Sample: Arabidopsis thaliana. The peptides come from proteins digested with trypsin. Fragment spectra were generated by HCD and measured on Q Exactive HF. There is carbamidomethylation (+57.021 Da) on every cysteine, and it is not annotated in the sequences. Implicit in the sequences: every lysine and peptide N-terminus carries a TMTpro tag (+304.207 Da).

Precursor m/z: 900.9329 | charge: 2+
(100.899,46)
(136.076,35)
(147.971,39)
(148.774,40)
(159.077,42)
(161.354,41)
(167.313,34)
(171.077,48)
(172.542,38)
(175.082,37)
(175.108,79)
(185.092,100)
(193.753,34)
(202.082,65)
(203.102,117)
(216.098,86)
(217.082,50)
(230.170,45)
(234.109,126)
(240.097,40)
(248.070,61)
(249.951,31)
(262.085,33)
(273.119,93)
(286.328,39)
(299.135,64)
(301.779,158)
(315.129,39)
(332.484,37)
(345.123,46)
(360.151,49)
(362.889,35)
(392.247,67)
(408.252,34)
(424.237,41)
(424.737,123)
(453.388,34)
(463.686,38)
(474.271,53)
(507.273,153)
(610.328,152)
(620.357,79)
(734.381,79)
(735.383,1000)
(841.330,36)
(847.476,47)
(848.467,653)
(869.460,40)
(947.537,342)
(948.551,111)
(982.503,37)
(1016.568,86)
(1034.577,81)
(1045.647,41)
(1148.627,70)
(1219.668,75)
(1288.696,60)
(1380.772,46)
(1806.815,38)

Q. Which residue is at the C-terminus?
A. Asparagine [N].

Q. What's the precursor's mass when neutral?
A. Neutral mass: 1799.851 Da; formula: (m/z − 1.00728) × 2.

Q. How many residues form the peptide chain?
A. Residue count: 14.

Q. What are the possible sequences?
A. SDLDIVSNASCTTN [firm]

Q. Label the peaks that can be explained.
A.
| m/z | ion |
|---|---|
| 159.077 | internal AS |
| 175.108 | internal TT-CO |
| 185.092 | internal TT-H2O |
| 202.082 | internal SN |
| 203.102 | internal TT |
| 216.098 | y2-H2O |
| 217.082 | y2-NH3 |
| 234.109 | y2 |
| 248.070 | internal SC |
| 262.085 | internal CT |
| 273.119 | internal SNA |
| 360.151 | internal SNAS |
| 392.247 | b1 |
| 507.273 | b2 |
| 620.357 | b3 |
| 735.383 | b4 |
| 848.467 | b5 |
| 947.537 | b6 |
| 1016.568 | b7-H2O |
| 1034.577 | b7 |